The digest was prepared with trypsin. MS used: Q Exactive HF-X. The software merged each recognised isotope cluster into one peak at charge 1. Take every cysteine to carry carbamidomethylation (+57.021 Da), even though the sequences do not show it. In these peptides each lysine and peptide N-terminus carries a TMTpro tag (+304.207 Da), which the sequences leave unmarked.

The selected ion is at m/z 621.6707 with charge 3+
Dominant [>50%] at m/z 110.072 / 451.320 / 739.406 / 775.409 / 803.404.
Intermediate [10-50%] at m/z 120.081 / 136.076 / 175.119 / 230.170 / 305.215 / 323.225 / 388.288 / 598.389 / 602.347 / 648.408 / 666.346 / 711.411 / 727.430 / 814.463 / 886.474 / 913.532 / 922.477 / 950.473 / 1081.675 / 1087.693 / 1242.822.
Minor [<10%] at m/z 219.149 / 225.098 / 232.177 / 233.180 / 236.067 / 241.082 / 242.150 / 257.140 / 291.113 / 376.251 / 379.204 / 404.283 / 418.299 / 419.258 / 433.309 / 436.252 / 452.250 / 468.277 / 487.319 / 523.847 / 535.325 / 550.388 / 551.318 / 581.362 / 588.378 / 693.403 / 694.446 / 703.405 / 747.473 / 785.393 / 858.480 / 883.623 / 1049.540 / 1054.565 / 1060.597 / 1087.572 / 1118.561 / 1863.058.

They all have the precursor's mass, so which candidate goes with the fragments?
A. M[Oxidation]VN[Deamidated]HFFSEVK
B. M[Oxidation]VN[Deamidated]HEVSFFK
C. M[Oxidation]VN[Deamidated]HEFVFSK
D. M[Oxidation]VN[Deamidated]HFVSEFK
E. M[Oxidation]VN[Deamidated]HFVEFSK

Selected: D, M[Oxidation]VN[Deamidated]HFVSEFK.

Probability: 99%
Annotation:
| m/z | ion |
|---|---|
| 110.072 | imm H |
| 803.404 | b4 |
| 775.409 | a4 |
| 451.320 | y1 |
| 739.406 | b4-CH4SO |
| 120.081 | imm F |
| 814.463 | y4 |
| 602.347 | b3-CH4SO |
| 666.346 | b3 |
| 598.389 | y2 |
| 922.477 | a5 |
| 305.215 | tag ion |
| 913.532 | y5 |
| 950.473 | b5 |
| 886.474 | b5-CH4SO |
| 727.430 | y3 |
| 1060.597 | y6 |
| 452.250 | b1 |
| 785.393 | b4-H2O |
| 551.318 | b2 |
| 433.309 | y1-H2O |
| 1049.540 | b6 |
| 1118.561 | b7-H2O |
| 581.362 | y2-NH3 |
| 487.319 | b2-CH4SO |